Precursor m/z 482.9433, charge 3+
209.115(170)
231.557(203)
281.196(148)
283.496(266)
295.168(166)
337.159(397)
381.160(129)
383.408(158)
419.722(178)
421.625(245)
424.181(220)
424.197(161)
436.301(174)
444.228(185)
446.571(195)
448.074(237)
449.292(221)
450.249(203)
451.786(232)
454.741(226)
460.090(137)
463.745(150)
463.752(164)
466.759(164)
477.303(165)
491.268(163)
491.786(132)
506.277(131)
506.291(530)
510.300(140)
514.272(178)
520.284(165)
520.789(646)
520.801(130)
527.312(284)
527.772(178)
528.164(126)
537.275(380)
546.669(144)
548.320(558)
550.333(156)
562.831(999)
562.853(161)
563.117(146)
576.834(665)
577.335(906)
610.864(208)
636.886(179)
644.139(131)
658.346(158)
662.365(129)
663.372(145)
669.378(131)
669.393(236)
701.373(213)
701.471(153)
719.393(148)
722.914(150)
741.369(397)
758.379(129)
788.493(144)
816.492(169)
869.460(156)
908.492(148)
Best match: AHQSIGFKGILLY (prob. 99%)
Formula: C69H107N17O17
Calculated monoisotopic mass: 1445.8031 Da
Precursor mass error: +3.4 ppm
Share of listed intensity explained: 28%
Backbone bonds with an ion: 8 of 12
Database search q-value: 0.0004
Protein: Very long-chain specific acyl-CoA dehydrogenase, mitochondrial (Acadvl, P50544)
Taxon: Mus musculus
Neutral mass: 1445.808 Da
Residues the ladder does not order: A1-Q3, G6-F7, L12-Y13
Interpreted peaks: 577.34 b_11++ isotope, 576.83 b_11++, 337.16 b_3+, 741.37 b_7+, 537.28 b_5+, 454.74 b_9-H2O++, 610.86 y_11-H2O++, 295.17 y_2+, 520.28 b_10++, 424.20 b_4+, 869.46 b_8+, 463.75 b_9++, 908.49 b_9-H2O+

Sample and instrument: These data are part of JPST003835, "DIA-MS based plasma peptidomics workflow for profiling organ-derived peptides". Species: Mus musculus. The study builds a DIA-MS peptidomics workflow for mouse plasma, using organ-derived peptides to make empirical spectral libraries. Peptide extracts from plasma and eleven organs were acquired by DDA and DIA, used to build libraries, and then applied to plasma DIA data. Sample conditions: material: liver; extract: endogenous peptide extract. No protease digestion was performed before the peptides were measured. Instrument = timsTOF HT.